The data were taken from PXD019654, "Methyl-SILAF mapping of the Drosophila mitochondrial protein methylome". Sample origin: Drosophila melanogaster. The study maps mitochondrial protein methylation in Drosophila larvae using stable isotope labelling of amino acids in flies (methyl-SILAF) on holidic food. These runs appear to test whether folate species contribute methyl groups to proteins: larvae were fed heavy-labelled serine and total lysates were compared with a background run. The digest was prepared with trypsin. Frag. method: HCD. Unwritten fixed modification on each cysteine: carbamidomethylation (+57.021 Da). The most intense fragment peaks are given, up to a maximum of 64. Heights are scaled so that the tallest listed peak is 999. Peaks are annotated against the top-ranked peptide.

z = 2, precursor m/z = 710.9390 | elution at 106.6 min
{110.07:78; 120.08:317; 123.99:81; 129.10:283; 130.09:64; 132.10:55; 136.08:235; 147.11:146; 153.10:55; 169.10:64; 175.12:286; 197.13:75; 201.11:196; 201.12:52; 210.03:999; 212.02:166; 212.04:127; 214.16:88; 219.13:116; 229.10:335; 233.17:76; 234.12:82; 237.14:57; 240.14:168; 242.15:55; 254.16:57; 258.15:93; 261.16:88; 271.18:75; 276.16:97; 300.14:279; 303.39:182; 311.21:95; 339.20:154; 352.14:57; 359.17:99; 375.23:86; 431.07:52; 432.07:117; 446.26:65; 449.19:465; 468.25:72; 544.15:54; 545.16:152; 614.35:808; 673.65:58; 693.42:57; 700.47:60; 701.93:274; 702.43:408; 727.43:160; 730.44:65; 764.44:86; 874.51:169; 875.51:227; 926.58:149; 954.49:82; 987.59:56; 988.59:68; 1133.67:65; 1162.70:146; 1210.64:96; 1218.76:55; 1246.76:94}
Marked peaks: 702.43 = p-NH3(2+); 175.12 = y1; 701.93 = p-H2O(2+); 339.20 = b3; 926.58 = y8; 1162.70 = y10-NH3; 311.21 = a3; 1246.76 = b11; 214.16 = a2; 271.18 = y2-NH3; 1133.67 = b10; 700.47 = y6; 1218.76 = a11; 242.15 = b2
First choice: QLPRPELISVIR 99%
Monoisotopic mass: 1419.8562 Da | Mass error: +5.1 ppm | Matched intensity: 20% | Bonds covered: 6 of 11 | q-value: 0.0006 | Protein match: Small ribosomal subunit protein bS6m (mRpS6, Q9VZD5) | Taxon: Drosophila melanogaster | Precursor neutral mass: 1419.863 Da | Order not shown by the fragments: Q1-L2, P5-E6, L7-V10